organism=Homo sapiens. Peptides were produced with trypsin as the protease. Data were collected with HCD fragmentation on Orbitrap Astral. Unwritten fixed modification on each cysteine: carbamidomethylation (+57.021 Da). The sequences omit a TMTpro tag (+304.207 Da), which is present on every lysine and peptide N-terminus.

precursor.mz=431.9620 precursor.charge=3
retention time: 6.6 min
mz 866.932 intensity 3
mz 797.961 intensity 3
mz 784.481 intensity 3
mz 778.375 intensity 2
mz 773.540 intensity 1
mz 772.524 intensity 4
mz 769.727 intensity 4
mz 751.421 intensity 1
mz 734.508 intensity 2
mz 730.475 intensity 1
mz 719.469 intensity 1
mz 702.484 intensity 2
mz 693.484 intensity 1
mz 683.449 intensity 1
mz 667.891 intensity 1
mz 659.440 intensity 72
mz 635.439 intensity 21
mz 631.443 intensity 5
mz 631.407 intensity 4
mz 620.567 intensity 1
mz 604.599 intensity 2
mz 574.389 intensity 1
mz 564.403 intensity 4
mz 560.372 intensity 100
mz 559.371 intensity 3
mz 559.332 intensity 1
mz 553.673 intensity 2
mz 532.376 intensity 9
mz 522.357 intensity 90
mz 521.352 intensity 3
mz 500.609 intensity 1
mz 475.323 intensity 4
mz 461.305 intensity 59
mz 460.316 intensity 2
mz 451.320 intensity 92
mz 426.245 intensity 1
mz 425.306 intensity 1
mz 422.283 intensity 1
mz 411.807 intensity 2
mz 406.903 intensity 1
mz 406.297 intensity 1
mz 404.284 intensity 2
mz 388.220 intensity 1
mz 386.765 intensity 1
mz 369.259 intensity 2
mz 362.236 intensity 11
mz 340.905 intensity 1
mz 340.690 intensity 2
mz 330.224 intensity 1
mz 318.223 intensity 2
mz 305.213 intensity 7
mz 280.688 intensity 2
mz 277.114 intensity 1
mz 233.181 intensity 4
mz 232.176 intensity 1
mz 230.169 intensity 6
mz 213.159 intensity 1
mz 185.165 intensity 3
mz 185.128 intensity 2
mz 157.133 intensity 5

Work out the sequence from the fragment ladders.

A precursor at m/z 431.9620 with charge 3+ means a neutral mass of 1292.864 Da.

y series, C-terminal residue first, counted from water plus a proton (19.018):
y1 451.320: +432.302 = K(+304.21)
y2 522.357: +71.037 = A
y3 635.439: +113.082 = L/I
y4 734.508: +99.069 = V
The gap from the last y ion to the whole peptide (MH+) is 559.36, which corresponds to a gap (could be R + V, after taking off the terminal +304.21, in either order)

Series: b; read from: N-terminus; start: a proton (1.007):
b1 362.236: +361.229 = G with the terminal +304.21
b2 461.305: +99.069 = V
b3 560.372: +99.067 = V
b4 659.440: +99.068 = V
b5 772.524: +113.084 = L/I
Delta mass, final b ion to full peptide (MH+ minus water): 503.34 = a gap (could be A + K(+304.21), in either order)

Result: GVVVLAK, 1292.868 Da (calculated). The steps do not tell L from I, so the letters chosen there are not shown by the ladders.

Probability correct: 98%
Assigned peaks: 157.13 (internal-LA-CO); 185.13 (internal-LA); 185.17 (internal-VL-CO); 213.16 (internal-VL); 305.21 (intact tag); 318.22 (y3^2); 362.24 (b1); 451.32 (y1); 461.31 (b2); 522.36 (y2); 532.38 (a3); 560.37 (b3); 631.44 (a4); 635.44 (y3); 659.44 (b4); 734.51 (y4); 772.52 (b5)